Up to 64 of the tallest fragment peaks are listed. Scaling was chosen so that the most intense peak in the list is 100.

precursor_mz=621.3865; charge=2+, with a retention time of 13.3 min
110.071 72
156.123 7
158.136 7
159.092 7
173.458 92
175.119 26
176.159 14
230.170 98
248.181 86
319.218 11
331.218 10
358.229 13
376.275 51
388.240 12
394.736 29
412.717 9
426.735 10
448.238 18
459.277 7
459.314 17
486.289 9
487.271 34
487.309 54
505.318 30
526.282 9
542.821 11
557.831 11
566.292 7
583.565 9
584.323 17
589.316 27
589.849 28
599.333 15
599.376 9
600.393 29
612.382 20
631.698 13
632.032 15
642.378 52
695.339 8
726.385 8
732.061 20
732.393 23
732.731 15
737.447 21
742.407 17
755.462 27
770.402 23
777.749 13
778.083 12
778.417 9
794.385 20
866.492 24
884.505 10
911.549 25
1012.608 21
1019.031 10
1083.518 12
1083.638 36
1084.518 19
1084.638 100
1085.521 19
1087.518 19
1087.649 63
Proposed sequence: [+229.1629]-TGVIHEK[+229.1629]
Confidence: 99%
Other candidates: nothing close
Modifications: a TMT 6/10/11-plex tag on the N-terminus and a TMT 6/10/11-plex tag on K7
Formula: C50[13C]8H98N12[15N]2O15
Mass error: +3.2 ppm
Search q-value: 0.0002
Source protein: Protein PRRC1 (PRRC1, Q96M27)
Location: 319-325
Taxon: Homo sapiens
Observed mass: 1240.758 Da
Identified fragments: 110.07 is imm. H | 230.17 is cleaved tag | 331.22 is b1 | 376.28 is y1 | 388.24 is b2 | 459.31 is a3 | 487.31 is b3 | 505.32 is y2 | 600.39 is b4 | 612.38 is p-H2O++ | 642.38 is y3 | 737.45 is b5 | 755.46 is y4 | 866.49 is b6 | 911.55 is y6

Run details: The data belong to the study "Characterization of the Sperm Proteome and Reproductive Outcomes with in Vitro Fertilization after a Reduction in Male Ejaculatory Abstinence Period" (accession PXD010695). The sample derives from Homo sapiens. Sample conditions: material: sperm from semen; clinical group: normal. The digestion used trypsin. Peptides were fragmented with HCD and the spectra were recorded on Orbitrap Fusion.